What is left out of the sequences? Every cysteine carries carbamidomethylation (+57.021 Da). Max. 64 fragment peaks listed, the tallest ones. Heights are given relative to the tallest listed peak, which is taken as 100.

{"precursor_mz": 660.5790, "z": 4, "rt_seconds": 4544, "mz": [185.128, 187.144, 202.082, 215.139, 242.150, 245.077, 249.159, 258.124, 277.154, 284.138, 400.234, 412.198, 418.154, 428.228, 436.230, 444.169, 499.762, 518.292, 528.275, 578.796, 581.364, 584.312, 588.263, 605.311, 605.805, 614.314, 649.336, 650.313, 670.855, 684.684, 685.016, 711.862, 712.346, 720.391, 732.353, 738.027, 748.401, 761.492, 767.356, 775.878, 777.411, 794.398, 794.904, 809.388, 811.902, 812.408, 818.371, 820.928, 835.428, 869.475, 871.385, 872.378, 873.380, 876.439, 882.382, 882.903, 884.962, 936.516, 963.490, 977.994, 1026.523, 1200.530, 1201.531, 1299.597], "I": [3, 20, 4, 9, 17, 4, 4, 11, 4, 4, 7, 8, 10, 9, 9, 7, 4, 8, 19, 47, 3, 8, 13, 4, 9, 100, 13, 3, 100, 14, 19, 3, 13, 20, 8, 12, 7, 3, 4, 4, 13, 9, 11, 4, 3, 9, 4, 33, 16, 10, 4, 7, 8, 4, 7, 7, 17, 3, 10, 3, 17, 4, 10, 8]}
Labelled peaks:
185.13,int LA
202.08,int SN
242.15,b3
258.12,int AW
284.14,int PW
400.23,a4
412.20,int PWQ
418.15,int AWC
428.23,b4
444.17,int WCP
499.76,y9++
528.28,y10++
578.80,y11++
581.36,y4
588.26,b5
605.31,y12-H2O++
605.81,y12-NH3++
614.31,y12++
670.86,y13++
684.68,y19+++
685.02,y19+++ isotope
712.35,int PWQSNV
720.39,y14++
738.03,y20+++
777.41,y15++
812.41,y16-NH3++
820.93,y16++
871.39,b7
876.44,y17-NH3++
884.96,y17++
977.99,y18++
1026.52,y19++
1200.53,b10
1299.60,b11
Peptide matches: {"AVAWCPWQSNVLATGGGTSDRHIR": "near certain, 99%"}
Modifications: only the fixed ones | Formula: C114H175N37O34S | Theoretical neutral mass: 2638.2823 Da | Precursor error: +1.7 ppm | Intensity explained: 72% | Protein match: Cell division cycle protein 20 homolog (CDC20, Q12834)

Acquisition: Taxonomy: Homo sapiens. Sample details: strain: U2OS; extract: His10-SUMO-2 conjugate purification (denaturing). Peptides were generated by digestion with trypsin. Note that fragmentation was by HCD.